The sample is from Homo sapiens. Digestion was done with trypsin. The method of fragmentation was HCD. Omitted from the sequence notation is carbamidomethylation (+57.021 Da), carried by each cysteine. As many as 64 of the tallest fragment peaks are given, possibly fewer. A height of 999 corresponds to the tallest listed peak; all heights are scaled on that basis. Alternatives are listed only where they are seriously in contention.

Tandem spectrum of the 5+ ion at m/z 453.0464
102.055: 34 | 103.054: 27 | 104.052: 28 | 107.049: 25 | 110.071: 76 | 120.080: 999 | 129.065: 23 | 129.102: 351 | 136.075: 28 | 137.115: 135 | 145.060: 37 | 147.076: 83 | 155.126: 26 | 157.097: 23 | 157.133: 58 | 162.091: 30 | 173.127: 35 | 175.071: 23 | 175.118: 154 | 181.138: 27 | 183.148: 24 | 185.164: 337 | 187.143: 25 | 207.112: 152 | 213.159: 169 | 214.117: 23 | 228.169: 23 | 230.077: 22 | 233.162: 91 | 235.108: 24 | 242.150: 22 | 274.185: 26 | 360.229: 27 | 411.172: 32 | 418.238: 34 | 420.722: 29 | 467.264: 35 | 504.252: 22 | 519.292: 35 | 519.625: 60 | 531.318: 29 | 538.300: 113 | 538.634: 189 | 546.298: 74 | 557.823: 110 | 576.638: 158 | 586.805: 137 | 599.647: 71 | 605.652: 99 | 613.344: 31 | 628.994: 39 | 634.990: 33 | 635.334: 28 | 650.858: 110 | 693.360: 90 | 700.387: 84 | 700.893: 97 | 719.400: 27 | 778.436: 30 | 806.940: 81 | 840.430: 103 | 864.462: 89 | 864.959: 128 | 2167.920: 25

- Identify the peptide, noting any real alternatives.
  1. VLFSSN(deam)GGVVKGFKFFQKDR (99%)

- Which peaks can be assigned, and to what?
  [(120.080, "immonium F"), (129.102, "int GV-CO"), (147.076, "int SS-CO"), (157.097, "int GV"), (175.071, "int SS"), (175.118, "y1"), (185.164, "a2"), (207.112, "int FS-CO"), (213.159, "b2"), (214.117, "int GGV"), (228.169, "int VK"), (230.077, "int N(deam)GG"), (235.108, "int FS"), (360.229, "b3"), (418.238, "y3"), (420.722, "y6++"), (467.264, "y11+++"), (519.292, "y13+++"), (519.625, "y13+++ M+1"), (538.300, "y14+++"), (538.634, "y14+++ M+1"), (546.298, "y4"), (576.638, "y15+++"), (586.805, "y9++"), (605.652, "y16+++"), (650.858, "y10++"), (693.360, "y5"), (700.387, "y11++"), (700.893, "y11++ M+1"), (778.436, "y13++"), (806.940, "y14++"), (840.430, "y6"), (864.462, "y15++"), (864.959, "y15++ M+1")]